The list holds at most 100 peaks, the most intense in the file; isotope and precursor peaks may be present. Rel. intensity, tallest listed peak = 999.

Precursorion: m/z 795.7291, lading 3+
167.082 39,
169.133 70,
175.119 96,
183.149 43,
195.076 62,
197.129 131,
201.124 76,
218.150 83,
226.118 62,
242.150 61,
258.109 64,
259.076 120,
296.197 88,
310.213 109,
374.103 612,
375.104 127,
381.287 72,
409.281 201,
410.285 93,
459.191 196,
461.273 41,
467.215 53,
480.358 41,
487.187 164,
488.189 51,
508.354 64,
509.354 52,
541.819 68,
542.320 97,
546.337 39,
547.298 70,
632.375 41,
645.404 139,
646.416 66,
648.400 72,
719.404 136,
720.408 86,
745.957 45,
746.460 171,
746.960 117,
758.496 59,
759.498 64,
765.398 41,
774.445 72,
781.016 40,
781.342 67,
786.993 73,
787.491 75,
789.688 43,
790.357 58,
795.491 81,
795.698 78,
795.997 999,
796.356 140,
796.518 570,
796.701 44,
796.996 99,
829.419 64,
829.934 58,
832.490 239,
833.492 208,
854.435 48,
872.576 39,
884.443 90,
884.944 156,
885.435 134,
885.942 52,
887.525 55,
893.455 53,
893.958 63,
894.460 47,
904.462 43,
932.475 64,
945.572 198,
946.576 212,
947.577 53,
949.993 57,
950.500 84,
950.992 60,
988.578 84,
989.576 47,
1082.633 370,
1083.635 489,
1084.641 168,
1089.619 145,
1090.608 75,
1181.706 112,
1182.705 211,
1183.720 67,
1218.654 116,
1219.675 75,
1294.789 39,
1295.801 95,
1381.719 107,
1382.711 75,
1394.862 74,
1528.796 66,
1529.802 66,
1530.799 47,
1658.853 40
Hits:
1) [Gln->pyro-Glu]-QM[Oxidation]DLLQEFYETTLEALKDAK (very high, 99%)
Modified residues: cyclisation to pyroglutamate on the N-terminus and oxidation on M2 | Elemental formula: C106H165N23O37S | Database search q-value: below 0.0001 | Species: Homo sapiens | Observed mass: 2384.165 Da | Stretches of unproven order: Q1-M2, A15-L16, K17-D18, A19-K20
Assignments: b2-CH4SO+ = 195.076 | y2-NH3+ = 201.124 | y2+ = 218.150 | b2+ = 259.076 | b3+ = 374.103 | b3+ isotope = 375.104 | a4+ = 459.191 | y4+ = 461.273 | b4+ = 487.187 | b4+ isotope = 488.189 | y6+ = 645.404 | y7+ = 774.445 | y14++ = 829.419 | y15-H2O++ = 884.443 | y15-NH3++ = 884.944 | y8+ = 887.525 | y15++ = 893.455 | y15++ isotope = 893.958 | y15++ 2nd isotope = 894.460 | y16++ = 949.993 | y16++ isotope = 950.500 | y9+ = 988.578 | y9+ isotope = 989.576 | y10+ = 1089.619 | y11+ = 1218.654 | y12+ = 1381.719 | y12+ isotope = 1382.711 | y13+ = 1528.796 | y13+ isotope = 1529.802 | y13+ 2nd isotope = 1530.799

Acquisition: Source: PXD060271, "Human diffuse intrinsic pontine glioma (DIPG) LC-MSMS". This sample is of Homo sapiens origin. The proteins underwent trypsin digestion. Spectra were acquired by HCD fragmentation; the instrument was Q Exactive HF.